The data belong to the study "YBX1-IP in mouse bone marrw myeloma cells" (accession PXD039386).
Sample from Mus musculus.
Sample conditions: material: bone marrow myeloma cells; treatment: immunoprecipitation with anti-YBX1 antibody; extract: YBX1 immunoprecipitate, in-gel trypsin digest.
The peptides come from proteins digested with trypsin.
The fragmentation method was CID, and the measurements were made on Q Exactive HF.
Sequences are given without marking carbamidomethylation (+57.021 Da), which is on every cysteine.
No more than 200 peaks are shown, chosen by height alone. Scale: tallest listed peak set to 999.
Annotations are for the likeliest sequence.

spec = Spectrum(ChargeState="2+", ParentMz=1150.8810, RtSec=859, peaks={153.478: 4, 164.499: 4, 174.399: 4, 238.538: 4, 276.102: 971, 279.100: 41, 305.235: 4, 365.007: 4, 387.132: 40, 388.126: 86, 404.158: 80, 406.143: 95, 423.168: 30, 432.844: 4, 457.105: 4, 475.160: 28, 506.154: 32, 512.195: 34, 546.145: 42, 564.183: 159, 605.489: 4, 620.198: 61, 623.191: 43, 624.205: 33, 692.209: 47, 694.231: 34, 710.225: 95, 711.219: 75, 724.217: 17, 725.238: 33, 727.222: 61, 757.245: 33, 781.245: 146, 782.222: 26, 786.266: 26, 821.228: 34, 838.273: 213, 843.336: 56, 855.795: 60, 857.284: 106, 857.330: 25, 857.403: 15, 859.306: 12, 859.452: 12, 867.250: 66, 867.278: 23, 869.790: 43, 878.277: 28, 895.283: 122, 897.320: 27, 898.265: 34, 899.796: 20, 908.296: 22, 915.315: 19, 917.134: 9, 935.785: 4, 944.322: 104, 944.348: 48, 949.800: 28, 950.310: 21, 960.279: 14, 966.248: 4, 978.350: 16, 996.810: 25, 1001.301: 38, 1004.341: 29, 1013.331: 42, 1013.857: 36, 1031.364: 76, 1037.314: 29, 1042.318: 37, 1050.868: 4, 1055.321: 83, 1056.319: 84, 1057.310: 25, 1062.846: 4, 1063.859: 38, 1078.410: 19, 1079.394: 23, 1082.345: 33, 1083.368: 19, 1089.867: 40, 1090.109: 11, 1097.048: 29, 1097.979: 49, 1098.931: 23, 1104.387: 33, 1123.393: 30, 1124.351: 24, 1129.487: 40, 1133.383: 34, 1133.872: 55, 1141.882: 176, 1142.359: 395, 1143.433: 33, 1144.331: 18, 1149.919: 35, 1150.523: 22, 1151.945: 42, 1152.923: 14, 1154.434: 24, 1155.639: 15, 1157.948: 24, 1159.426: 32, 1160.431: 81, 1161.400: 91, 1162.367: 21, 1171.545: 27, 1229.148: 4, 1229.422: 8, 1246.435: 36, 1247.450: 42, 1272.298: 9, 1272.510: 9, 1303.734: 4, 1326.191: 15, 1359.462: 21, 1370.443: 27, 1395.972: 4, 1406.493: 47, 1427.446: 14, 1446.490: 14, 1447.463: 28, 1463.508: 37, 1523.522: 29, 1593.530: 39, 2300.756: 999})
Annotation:
2300.756: prec
276.102: y2
1142.359: y10
838.273: y7
1141.882: prec-H2O²⁺
564.183: y4
781.245: y6
895.283: y8
857.284: b8
944.322: b9
710.225: b7
406.143: b4
388.126: b4-H2O
1056.319: y9 iso1
1055.321: y9
404.158: y3
1031.364: b10
692.209: b7-H2O
1406.493: b13
623.191: b6
1013.331: b10-H2O
387.132: y3-NH3
1463.508: b14
1246.435: b12
821.228: y7-NH3
1159.426: b11
506.154: int GCCQ
878.277: y8-NH3
1124.351: y10-H2O
724.217: y5
1427.446: y13-NH3
1446.490: b14-NH3
1229.422: b12-NH3
Candidates:
1. TGSCCGSFSSQSCGGGCCQPC, confident
Precursor mass error: -0.2 ppm | Cleavages seen: 15 of 20 | Observed mass: 2299.747 Da | Order not shown by the fragments: T1-C4, C5-G6, P20-C21